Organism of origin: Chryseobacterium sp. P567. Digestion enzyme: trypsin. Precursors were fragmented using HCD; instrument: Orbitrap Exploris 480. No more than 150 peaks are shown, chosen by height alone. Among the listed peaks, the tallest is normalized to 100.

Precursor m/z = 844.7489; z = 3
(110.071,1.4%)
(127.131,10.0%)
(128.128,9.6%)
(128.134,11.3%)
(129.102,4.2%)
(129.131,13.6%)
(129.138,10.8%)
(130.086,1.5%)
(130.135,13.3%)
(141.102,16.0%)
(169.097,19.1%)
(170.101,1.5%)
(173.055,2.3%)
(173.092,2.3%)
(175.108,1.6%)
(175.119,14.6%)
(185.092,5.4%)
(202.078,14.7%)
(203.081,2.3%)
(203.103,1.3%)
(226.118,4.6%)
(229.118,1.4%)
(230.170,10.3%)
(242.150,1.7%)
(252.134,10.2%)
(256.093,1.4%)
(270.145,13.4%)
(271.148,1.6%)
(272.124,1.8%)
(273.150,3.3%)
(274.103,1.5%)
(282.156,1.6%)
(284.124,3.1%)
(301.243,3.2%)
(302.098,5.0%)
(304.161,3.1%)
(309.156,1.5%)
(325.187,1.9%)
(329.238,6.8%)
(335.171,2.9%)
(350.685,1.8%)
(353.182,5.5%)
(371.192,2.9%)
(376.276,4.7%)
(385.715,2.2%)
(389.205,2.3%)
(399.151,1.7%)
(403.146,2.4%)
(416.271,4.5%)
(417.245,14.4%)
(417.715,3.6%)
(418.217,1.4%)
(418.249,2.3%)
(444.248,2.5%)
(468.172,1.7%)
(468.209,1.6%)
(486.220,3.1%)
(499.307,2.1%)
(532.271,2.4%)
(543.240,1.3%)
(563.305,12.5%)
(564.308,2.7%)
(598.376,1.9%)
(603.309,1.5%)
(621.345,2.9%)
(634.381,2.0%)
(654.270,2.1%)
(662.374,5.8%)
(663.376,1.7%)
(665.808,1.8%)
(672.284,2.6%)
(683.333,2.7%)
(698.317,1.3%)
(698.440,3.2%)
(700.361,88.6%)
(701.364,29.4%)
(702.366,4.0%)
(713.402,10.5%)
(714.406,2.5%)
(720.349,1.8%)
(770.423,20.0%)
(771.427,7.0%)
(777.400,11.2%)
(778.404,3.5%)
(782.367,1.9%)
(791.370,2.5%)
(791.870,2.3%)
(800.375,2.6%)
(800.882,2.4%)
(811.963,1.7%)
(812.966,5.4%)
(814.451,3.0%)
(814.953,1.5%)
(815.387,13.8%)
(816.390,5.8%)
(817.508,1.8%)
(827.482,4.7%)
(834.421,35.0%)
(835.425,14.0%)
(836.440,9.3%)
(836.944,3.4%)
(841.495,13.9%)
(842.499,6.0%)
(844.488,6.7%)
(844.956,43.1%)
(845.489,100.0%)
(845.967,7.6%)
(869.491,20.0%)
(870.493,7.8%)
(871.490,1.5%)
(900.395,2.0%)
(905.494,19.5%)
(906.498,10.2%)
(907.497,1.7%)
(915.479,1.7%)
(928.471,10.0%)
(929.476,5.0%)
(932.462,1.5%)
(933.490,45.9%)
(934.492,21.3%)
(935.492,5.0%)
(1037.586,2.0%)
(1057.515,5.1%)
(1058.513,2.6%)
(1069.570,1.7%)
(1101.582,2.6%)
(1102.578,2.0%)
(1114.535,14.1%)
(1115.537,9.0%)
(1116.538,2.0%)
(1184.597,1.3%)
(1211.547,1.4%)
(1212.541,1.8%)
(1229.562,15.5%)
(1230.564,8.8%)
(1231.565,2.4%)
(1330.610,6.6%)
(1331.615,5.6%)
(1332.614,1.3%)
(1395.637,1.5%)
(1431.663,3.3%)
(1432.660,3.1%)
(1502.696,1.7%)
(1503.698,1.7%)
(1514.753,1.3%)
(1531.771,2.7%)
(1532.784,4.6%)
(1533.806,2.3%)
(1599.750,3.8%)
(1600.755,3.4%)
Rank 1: [TMT6plex]-VSM[Oxidation]VDGVPATTN[Deamidated]GEIDPADLER [99%]
Modified residues: a TMT 6/10/11-plex tag on the N-terminus, oxidation on M3 and deamidation on N12; Elemental formula: C103[13C]4H175N26[15N]O41S; Precursor error: -0.6 ppm; Matched intensity: 72%; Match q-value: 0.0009; Stretches of unproven order: none
Annotation:
  127.13 reporter
  128.13 reporter
  128.13 reporter
  129.13 reporter
  129.14 reporter
  130.14 reporter
  141.10 int. PA-CO
  169.10 int. PA
  170.10 int. PA iso1
  173.06 int. DG
  173.09 int. AT
  175.11 int. TT-CO
  175.12 y1
  185.09 int. TT-H2O
  203.10 int. TT
  229.12 int. ID
  230.17 intact tag
  252.13 int. PAT-H2O
  256.09 int. TN[Deamidated]G-H2O
  270.15 int. PAT
  271.15 int. PAT iso1
  272.12 int. VDG
  274.10 int. TN[Deamidated]G
  284.12 int. DPA
  301.24 a1
  302.10 int. N[Deamidated]GE
  304.16 y2
  325.19 int. GVPA
  329.24 b1
  350.69 y6++
  371.19 int. VDGV
  399.15 int. DPAD
  403.15 int. TN[Deamidated]GE
  416.27 b2
  417.25 y3
  418.25 y3 iso1
  486.22 int. PATTN[Deamidated]
  499.31 b3-CH4SO
  532.27 y4
  543.24 int. PATTN[Deamidated]G
  563.31 b3
  564.31 b3 iso1
  598.38 b4-CH4SO
  603.31 y5
  634.38 a4
  662.37 b4
  663.38 b4 iso1
  665.81 y12++
  683.33 y6-NH3
  700.36 y6
  701.36 y6 iso1
  702.37 y6 iso2
  713.40 b5-CH4SO
  714.41 b5-CH4SO iso1
  770.42 b6-CH4SO
  771.43 b6-CH4SO iso1
  777.40 b5
  778.40 b5 iso1
  791.37 y15-H2O++
  791.87 y15-H2O++ iso1
  800.38 y15++
  800.88 y15++ iso1
  815.39 y7
  816.39 y7 iso1
  834.42 b6
  835.43 b6 iso1
  869.49 b7-CH4SO
  870.49 b7-CH4SO iso1
  871.49 b7-CH4SO iso2
  905.49 a7
  906.50 a7 iso1
  907.50 a7 iso2
  915.48 b7-H2O
  928.47 y8
  929.48 y8 iso1
  933.49 b7
  934.49 b7 iso1
  935.49 b7 iso2
  1037.59 b9-CH4SO
  1057.52 y9
  1058.51 y9 iso1
  1101.58 b9
  1102.58 b9 iso1
  1114.54 y10
  1115.54 y10 iso1
  1116.54 y10 iso2
  1211.55 y11-H2O
  1212.54 y11-NH3
  1229.56 y11
  1230.56 y11 iso1
  1231.57 y11 iso2
  1330.61 y12
  1331.62 y12 iso1
  1332.61 y12 iso2
  1431.66 y13
  1432.66 y13 iso1
  1502.70 y14
  1503.70 y14 iso1
  1599.75 y15
  1600.76 y15 iso1